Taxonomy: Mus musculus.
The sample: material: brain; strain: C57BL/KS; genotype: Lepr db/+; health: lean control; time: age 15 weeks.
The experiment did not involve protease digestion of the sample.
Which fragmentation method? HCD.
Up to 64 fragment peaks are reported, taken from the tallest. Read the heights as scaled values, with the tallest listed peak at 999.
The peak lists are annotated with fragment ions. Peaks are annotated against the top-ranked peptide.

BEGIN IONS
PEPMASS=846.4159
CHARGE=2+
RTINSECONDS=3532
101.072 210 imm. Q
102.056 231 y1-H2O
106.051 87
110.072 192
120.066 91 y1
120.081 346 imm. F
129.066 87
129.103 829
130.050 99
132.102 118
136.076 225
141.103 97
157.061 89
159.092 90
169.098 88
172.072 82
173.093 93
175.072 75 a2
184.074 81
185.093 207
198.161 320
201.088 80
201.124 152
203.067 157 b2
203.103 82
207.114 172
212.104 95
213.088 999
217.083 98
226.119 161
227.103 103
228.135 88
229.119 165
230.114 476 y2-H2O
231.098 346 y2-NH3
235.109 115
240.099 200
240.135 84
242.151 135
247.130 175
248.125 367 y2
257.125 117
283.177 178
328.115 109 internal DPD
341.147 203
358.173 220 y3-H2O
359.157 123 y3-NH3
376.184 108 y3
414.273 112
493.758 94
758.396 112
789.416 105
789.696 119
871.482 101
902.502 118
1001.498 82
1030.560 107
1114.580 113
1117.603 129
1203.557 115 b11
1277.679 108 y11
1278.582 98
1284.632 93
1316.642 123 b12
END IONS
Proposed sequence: SDPDPSTKDFLLQQT
Probability correct: 0.90
Also possible: none
Chemical formula: C73H114N18O28; Theoretical neutral mass: 1690.8050 Da; Precursor error: +7.2 ppm; Matched intensity: 30%; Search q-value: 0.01; Protein: Lactoylglutathione lyase (Glo1, Q9CPU0); Observed mass: 1690.817 Da; Residues the ladder does not order: S1-D2, P3-D4, P5-L11